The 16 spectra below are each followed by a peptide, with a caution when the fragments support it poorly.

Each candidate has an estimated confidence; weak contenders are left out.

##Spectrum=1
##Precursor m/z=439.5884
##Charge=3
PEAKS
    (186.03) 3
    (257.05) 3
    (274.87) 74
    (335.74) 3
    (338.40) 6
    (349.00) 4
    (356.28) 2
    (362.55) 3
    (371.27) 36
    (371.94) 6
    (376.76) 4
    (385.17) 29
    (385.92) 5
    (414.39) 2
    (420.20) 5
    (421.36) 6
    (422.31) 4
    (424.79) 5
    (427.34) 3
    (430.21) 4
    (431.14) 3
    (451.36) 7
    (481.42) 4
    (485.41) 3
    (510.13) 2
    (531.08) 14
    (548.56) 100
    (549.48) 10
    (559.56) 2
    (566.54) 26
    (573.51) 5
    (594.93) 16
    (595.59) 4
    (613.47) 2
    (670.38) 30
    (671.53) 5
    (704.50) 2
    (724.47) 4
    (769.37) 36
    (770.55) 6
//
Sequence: [Carbamidomethyl]-AGAVEKGVPLYR (highly likely)
What each peak is: y4 548.56; y4 2+ 274.87; b8 769.37; b7 670.38; b8 2+ 385.17; y10 2+ 566.54; y11 2+ 594.93; y9 2+ 531.08; y4 isotope 549.48; y3 451.36; b8 isotope 770.55; b7 isotope 671.53; b2 186.03; b5 485.41; b7 2+ 335.74; b4 356.28; y6 704.50; b6 613.47

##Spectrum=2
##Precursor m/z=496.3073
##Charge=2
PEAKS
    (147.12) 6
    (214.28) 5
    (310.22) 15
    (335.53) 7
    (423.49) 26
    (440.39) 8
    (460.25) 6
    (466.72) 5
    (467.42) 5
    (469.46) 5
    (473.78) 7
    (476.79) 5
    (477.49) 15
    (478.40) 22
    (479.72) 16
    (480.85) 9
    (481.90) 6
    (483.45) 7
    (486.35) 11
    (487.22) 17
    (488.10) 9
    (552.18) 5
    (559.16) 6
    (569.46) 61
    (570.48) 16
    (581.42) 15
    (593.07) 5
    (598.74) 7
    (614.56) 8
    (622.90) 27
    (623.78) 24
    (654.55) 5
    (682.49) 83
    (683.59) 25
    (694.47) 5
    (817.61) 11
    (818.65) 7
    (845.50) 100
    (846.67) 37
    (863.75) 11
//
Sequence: [Carbamidomethyl]-RLIELYK (more likely than not)
What each peak is: b6 845.50; b5 682.49; b4 569.46; b6 isotope 846.67; b5 isotope 683.59; precursor-H2O 2+ 487.22; b4 isotope 570.48; y2 or b2-NH3 310.22; b3 440.39; y1 147.12; b1 214.28; a5 654.55

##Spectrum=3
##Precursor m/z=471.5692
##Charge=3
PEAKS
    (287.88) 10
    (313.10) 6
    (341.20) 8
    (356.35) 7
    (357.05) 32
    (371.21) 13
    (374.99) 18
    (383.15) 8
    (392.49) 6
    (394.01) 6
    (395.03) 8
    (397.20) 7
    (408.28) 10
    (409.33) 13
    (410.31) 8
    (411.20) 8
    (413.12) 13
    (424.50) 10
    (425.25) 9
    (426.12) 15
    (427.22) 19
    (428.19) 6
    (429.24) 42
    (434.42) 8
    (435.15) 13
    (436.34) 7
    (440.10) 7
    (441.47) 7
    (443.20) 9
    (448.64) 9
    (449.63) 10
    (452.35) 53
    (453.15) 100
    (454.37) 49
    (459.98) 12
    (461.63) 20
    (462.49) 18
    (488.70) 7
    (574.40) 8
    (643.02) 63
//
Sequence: unassigned

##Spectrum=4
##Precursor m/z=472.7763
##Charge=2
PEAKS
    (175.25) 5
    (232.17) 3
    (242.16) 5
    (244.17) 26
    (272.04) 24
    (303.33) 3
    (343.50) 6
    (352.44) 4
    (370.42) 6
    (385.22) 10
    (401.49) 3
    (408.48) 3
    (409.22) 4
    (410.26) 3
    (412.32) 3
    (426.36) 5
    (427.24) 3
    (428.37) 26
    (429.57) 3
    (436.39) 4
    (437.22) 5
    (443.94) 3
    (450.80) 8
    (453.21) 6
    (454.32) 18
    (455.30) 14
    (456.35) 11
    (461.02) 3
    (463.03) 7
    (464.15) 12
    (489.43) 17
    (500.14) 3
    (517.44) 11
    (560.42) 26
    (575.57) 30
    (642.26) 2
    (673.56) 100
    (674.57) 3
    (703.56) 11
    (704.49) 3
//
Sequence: [Carbamidomethyl]-TLLAWQR (more likely than not)
What each peak is: y5 673.56; y4 560.42; a2 244.17; a4 428.37; b2 272.04; y3 489.43; precursor-H2O 2+ 464.15; b3 385.22; y1 175.25; y5 isotope 674.57; y2 303.33

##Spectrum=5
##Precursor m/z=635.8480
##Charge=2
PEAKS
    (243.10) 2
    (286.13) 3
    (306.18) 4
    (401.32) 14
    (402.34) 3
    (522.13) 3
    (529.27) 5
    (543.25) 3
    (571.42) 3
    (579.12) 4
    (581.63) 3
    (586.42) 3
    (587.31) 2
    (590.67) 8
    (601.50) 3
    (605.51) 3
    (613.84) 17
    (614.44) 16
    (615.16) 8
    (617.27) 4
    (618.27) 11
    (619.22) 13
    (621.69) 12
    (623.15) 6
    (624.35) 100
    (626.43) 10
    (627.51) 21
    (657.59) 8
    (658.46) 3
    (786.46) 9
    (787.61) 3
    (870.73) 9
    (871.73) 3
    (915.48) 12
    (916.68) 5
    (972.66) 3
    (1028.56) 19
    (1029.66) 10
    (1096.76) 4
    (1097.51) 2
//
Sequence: [Carbamidomethyl]-GKLEEQKPER (highly likely)
What each peak is: y8 1028.56; b5 614.44; y3 401.32; y7 915.48; y8 isotope 1029.66; y6 786.46; b7 870.73; y5 657.59; y7 isotope 916.68; y4 529.27; b9 1096.76; y9 2+ 579.12; b7 isotope 871.73; y2-H2O 286.13; y5 isotope 658.46; y6 isotope 787.61; y3 isotope 402.34; a5 586.42; b2 243.10

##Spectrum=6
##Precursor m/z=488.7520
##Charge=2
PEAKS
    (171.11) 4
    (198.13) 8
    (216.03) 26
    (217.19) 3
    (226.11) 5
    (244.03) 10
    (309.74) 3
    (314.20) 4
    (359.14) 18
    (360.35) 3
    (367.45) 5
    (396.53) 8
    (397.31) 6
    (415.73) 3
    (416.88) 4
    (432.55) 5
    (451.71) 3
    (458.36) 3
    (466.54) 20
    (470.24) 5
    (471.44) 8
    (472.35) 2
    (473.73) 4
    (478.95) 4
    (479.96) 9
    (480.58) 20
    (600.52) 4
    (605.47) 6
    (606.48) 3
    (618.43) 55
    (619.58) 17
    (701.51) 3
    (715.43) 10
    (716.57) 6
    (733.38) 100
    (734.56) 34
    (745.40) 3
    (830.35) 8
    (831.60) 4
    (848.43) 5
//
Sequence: [Carbamidomethyl]-SVDWREK (more likely than not)
What each peak is: y5 733.38; y4 618.43; y5 isotope 734.56; a2 216.03; precursor-NH3 2+ 480.58; b3 359.14; y4 isotope 619.58; y5-H2O 715.43; b2 244.03; precursor-H2O 2+ 479.96; b6 830.35; b2-H2O 226.11; y6 2+ 416.88; y4 2+ 309.74; b5 701.51

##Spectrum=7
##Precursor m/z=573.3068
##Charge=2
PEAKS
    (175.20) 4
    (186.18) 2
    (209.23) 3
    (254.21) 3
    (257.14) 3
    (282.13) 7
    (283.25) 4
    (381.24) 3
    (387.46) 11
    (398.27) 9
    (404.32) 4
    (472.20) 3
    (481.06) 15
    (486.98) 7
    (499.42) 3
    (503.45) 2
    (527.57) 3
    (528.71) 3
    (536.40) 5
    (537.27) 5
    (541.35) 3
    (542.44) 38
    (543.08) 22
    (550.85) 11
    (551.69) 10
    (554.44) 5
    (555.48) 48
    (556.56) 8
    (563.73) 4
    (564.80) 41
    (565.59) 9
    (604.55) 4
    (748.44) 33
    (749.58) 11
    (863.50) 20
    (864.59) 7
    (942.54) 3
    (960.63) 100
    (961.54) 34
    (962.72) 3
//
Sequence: [Carbamidomethyl]-KPDGSTVTQR (highly likely)
What each peak is: y9 960.63; b5 542.44; y9 isotope 961.54; y7 748.44; y8 863.50; y9 2+ 481.06; y7 isotope 749.58; b3 398.27; y8 isotope 864.59; y5 604.55; y3 404.32; b2 283.25; y1 175.20; y9-H2O 942.54; b3-NH3 381.24; b1 186.18; y4 503.45

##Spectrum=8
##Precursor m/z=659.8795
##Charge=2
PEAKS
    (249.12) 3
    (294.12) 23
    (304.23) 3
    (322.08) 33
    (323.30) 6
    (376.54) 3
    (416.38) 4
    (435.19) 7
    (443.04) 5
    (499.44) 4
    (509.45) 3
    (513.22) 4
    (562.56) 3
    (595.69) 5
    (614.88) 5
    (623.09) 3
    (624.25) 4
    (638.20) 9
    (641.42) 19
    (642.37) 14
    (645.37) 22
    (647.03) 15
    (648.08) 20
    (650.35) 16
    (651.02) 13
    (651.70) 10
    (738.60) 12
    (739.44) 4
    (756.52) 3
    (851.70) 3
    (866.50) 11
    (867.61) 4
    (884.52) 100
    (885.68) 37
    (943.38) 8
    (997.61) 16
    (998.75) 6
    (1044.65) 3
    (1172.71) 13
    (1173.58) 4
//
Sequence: [Carbamidomethyl]-TYIPPKGETKK (more likely than not)
What each peak is: y8 884.52; y8 isotope 885.68; b2 322.08; a2 294.12; y9 997.61; b10 1172.71; precursor-H2O 2+ 651.02; y8-H2O 866.50; precursor-NH3 2+ 651.70; b8 943.38; b3 435.19; y9 isotope 998.75; y9 2+ 499.44; b10 isotope 1173.58; y8-H2O isotope 867.61; b9 1044.65; b2-H2O 304.23

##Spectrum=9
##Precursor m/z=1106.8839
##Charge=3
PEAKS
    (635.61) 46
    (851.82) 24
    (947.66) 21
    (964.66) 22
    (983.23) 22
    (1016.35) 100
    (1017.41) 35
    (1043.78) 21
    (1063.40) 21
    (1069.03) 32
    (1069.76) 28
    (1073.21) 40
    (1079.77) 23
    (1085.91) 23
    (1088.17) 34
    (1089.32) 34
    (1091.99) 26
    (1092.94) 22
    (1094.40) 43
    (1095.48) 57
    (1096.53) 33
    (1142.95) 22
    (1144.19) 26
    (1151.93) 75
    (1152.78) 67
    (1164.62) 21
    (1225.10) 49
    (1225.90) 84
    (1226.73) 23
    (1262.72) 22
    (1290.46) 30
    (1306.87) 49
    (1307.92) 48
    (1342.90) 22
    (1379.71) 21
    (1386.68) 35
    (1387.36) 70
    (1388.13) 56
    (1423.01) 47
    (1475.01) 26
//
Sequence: N[Deamidated]GTTTAC[Carbamidomethyl]YFGTIHTDSSLILAEITDKFGQR (more likely than not)
What each peak is: y18 2+ 1016.35; y21 2+ 1151.93; y22 2+ 1225.10; y23 2+ 1306.87; y5 635.61; y24 2+ 1386.68; y8 964.66; b25 2+ 1342.90; y17 2+ 947.66; y10 1164.62

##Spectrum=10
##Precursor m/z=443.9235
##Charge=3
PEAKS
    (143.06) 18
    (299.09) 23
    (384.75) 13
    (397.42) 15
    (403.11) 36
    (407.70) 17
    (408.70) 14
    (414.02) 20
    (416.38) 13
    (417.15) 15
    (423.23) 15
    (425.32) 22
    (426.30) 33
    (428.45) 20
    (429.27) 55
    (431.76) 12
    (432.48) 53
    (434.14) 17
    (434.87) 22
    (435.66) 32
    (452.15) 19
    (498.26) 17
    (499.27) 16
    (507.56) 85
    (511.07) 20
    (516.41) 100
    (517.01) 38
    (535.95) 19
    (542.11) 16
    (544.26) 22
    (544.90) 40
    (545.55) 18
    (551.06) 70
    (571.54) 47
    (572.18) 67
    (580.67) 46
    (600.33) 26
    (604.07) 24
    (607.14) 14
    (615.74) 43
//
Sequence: no confident match

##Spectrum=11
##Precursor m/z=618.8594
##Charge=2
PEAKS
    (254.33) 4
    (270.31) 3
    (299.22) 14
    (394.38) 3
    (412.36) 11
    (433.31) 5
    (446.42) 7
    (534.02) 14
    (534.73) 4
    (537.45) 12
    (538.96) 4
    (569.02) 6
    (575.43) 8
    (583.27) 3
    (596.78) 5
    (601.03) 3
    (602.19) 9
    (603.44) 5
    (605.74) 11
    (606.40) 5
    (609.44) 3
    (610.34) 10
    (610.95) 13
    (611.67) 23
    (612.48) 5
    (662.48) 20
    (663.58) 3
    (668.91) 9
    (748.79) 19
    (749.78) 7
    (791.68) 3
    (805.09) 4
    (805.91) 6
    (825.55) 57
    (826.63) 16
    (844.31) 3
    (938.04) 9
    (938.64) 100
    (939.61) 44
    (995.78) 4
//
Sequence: [Carbamidomethyl]-IKLYSESLAR (highly likely)
What each peak is: y8 938.64; y7 825.55; y8 isotope 939.61; y6 or b5 662.48; y7 isotope 826.63; b2 299.22; y9 2+ 534.02; b3 412.36; y5 or b4 575.43; y4 446.42; b3-H2O 394.38

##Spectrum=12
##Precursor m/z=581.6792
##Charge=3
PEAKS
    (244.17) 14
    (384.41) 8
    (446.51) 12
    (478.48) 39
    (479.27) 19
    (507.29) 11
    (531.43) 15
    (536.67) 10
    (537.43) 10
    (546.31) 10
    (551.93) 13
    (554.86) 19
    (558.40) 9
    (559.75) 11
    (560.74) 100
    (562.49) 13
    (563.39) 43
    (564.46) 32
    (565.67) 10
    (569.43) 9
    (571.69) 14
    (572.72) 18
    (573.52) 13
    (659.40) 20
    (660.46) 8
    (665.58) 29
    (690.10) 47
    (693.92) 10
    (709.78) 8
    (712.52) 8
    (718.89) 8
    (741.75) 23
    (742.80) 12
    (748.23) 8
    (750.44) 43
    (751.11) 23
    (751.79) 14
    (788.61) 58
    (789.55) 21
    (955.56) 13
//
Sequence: [Carbamidomethyl]-GRLFQEPLM[Oxidation]LKIPK (more likely than not)
What each peak is: b6 788.61; b12 2+ 750.44; y8 2+ 478.48; b6 isotope 789.55; b5 659.40; b4 531.43; y2 244.17; y8 955.56; b11 2+ 693.92; b5 isotope 660.46; b3 384.41

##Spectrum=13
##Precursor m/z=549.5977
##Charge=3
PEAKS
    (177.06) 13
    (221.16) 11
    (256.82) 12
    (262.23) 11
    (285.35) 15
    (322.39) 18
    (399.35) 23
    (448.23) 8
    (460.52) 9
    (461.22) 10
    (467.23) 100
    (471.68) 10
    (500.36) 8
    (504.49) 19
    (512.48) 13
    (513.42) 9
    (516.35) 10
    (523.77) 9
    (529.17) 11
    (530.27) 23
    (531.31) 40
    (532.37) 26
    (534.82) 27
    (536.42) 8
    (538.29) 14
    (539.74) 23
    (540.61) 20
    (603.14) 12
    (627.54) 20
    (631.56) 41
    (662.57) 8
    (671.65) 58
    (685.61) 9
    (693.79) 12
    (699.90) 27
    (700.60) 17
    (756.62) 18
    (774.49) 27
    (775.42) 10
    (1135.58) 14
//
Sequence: TFH[Carbamidomethyl]FDSVEDIHSR (about even); or [Carbamidomethyl]-TFHFDSVEDIHSR (less likely)
The doubt is over which residue is modified.
What each peak is for the leading candidate: y11 3+ 467.23; y11 2+ 699.90; b6-H2O 774.49; y3 399.35; y5 627.54; y6 756.62; b9 1135.58; y4 512.48; y10 2+ 603.14; y4 2+ 256.82; b11 2+ 693.79; y2 262.23; b6-H2O isotope 775.42; y12 3+ 516.35

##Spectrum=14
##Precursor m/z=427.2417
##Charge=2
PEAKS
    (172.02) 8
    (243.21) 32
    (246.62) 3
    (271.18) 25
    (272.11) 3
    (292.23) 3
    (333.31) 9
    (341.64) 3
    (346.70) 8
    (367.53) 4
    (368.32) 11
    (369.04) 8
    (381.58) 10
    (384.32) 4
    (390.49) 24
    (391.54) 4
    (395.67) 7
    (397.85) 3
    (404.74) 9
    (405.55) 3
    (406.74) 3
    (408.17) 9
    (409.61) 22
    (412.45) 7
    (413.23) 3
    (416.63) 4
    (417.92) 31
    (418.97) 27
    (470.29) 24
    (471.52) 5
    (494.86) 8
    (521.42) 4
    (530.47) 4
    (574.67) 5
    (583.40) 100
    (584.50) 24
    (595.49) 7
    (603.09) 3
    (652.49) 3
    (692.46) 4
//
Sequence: [Carbamidomethyl]-NVLHSAR (highly likely)
What each peak is: y5 583.40; a2 243.21; precursor-H2O 2+ 417.92; b2 271.18; y5 isotope 584.50; y4 470.29; y3 333.31; b1 172.02; b3 384.32; b4 521.42; y5 2+ 292.23

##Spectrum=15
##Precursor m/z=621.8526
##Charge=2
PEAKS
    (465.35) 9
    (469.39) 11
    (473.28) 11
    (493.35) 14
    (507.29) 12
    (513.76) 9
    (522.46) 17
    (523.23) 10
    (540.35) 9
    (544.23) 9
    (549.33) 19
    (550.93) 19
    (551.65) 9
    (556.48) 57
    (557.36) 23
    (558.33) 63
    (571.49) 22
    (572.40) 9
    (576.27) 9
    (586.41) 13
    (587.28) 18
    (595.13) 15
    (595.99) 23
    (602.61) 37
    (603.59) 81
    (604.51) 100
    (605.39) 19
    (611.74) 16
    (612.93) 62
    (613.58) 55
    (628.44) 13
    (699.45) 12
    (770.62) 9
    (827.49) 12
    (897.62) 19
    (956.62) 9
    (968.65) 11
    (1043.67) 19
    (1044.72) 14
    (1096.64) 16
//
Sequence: [Carbamidomethyl]-AASGEAKPQAKK (about even); or AASGE[Carbamidomethyl]AKPQAKK (less likely)
The doubt is over which residue is modified.
What each peak is for the leading candidate: precursor-H2O 2+ 612.93; y5 571.49; b9 897.62; y10 1043.67; y10 2+ 522.46; b11 1096.64; y10 isotope 1044.72; y6 699.45; b5 473.28; b10 968.65; y9 956.62; y7 770.62; y5 isotope 572.40; b6 544.23

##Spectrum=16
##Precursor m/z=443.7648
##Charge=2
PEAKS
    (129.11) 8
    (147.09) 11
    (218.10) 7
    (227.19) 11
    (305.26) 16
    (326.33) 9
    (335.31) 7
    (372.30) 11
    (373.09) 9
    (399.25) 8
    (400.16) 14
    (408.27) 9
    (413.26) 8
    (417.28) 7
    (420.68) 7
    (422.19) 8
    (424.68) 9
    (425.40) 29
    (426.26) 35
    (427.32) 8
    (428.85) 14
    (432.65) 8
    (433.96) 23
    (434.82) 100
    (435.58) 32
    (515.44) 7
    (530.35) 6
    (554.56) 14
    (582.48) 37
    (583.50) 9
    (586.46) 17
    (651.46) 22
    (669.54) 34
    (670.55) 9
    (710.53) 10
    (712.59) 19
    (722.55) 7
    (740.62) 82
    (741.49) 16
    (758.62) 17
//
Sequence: [Carbamidomethyl]-SRAPISAK (more likely than not)
What each peak is: precursor-H2O 2+ 434.82; b7 740.62; b5 582.48; b6 669.54; b6-H2O 651.46; y6 586.46; y3 305.26; b7 isotope 741.49; y1 147.09; b3 372.30; b5 isotope 583.50; b6 isotope 670.55; y1-H2O 129.11; y2 218.10; y5 515.44; b7-H2O 722.55; b6 2+ 335.31

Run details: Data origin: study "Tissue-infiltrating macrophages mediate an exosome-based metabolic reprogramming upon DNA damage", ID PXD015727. The sample is from Mus musculus. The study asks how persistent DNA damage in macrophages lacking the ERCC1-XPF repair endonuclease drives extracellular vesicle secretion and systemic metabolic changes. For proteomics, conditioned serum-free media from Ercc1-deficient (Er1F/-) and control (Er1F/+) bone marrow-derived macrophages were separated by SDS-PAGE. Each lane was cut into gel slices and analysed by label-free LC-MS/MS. The protein sample was treated with trypsin for digestion. The spectra were recorded on LTQ Orbitrap. Fragments were measured at unit resolution, so match them within 0.5 m/z.